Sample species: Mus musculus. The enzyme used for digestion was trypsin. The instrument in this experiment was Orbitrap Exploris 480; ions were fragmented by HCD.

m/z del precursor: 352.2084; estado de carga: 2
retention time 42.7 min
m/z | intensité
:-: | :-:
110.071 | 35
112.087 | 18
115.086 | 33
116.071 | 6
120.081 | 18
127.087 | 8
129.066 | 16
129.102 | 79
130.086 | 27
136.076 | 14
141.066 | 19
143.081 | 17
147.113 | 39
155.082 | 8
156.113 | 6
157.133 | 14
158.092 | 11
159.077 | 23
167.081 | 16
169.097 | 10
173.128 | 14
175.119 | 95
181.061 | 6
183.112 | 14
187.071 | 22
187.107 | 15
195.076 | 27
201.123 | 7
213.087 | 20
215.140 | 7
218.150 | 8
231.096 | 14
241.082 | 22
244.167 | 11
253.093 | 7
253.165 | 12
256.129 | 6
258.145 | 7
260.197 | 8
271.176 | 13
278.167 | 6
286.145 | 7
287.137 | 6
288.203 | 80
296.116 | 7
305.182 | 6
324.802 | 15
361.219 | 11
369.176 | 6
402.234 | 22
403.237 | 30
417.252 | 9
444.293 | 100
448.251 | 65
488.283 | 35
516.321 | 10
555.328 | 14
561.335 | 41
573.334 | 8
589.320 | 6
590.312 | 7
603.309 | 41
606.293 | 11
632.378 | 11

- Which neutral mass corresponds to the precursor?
  Result 702.402 Da; calc: (m/z − 1.00728) × 2.

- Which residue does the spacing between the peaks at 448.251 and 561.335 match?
  The observed gap, 113.084, agrees with the residue mass of leucine or isoleucine (L/I), 113.084.

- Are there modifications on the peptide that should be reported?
  No, there is none to report.

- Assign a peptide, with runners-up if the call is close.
  AALSSVR (confidence 95%)

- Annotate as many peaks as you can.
  y1 = 175.119; y3 = 361.219; y4 = 448.251; y5 = 561.335; y6 = 632.378; b2 = 143.081; y1-NH3 = 158.092; a2 = 115.086; imm R-NH3 = 112.087

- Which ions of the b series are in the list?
  b2.

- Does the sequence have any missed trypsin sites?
  Zero missed sites.